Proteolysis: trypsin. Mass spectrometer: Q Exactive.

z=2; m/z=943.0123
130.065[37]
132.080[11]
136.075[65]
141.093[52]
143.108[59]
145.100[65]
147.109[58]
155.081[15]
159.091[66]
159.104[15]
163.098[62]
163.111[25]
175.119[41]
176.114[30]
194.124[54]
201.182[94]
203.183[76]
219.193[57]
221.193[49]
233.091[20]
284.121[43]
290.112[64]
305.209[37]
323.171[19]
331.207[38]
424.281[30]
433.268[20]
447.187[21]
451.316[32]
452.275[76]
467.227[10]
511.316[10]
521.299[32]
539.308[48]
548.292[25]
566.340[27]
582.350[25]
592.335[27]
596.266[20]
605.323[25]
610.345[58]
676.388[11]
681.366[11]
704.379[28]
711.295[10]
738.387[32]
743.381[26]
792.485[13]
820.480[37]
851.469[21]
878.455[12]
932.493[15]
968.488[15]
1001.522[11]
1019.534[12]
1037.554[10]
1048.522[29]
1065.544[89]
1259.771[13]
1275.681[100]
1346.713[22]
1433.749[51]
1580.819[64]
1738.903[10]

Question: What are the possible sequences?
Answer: [+304.2054]-FSAPLPPQPWEGVR (99%)

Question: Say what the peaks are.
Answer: 159.091 -> immonium W, 175.119 -> y1, 305.209 -> whole tag, 323.171 -> internal-PPQ, 331.207 -> y3, 424.281 -> a1, 452.275 -> b1, 511.316 -> a2, 521.299 -> b2-18, 539.308 -> b2, 582.350 -> a3, 592.335 -> b3-18, 610.345 -> b3, 743.381 -> y6, 792.485 -> a5, 820.480 -> b5, 968.488 -> y8, 1048.522 -> y9-17, 1065.544 -> y9, 1275.681 -> y11, 1346.713 -> y12, 1433.749 -> y13

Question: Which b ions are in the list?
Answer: b1, b2, b3 and b5.

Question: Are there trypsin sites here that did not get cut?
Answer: Missed sites: 0.

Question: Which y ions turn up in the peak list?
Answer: y1, y3, y6, y8, y9, y11, y12 and y13.